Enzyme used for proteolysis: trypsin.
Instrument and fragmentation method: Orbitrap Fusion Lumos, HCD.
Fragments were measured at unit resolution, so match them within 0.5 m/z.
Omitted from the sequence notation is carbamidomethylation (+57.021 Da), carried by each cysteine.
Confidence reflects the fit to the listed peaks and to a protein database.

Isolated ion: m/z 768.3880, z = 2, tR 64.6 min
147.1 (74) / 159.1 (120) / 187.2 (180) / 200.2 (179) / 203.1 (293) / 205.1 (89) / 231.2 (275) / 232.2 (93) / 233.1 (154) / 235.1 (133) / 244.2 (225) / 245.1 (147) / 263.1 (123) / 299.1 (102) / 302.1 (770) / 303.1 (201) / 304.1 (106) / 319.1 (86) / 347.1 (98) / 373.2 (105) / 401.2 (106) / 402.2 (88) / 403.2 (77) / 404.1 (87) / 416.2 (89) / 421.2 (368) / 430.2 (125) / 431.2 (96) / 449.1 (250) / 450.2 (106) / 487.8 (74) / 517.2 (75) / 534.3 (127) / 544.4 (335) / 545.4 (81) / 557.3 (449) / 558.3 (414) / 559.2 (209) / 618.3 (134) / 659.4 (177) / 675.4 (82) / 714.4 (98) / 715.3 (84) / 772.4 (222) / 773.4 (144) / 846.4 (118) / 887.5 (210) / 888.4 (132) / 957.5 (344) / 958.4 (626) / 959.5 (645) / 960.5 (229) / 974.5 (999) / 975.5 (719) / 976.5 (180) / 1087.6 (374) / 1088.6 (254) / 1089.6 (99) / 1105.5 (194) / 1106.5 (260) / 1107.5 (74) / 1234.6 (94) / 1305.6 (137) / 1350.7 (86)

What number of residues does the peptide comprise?
13 residues long.

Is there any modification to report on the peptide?
No, none to report.

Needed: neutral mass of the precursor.
It comes to 1534.761 Da, via (m/z − 1.00728) × 2.

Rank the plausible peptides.
GEDFISDLDQLRK [99%]

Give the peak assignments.
y1 = 147.1; a2 = 159.1; b2 = 187.2; b3 = 302.1; y3 = 416.2; a4 = 421.2; b4 = 449.1; y8 2+ = 487.8; a5 = 534.3; y4 or y9 2+ = 544.4; y5 = 659.4; y11 2+ = 675.4; y6 = 772.4; y6 13C = 773.4; y7 = 887.5; y7 13C = 888.4; y8-NH3 = 957.5; y8 = 974.5; y8 13C = 975.5; y9 = 1087.6; y9 13C = 1088.6; y10 = 1234.6

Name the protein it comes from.
Glycogen phosphorylase, muscle form (PYGM, P11217), residues 509 to 521.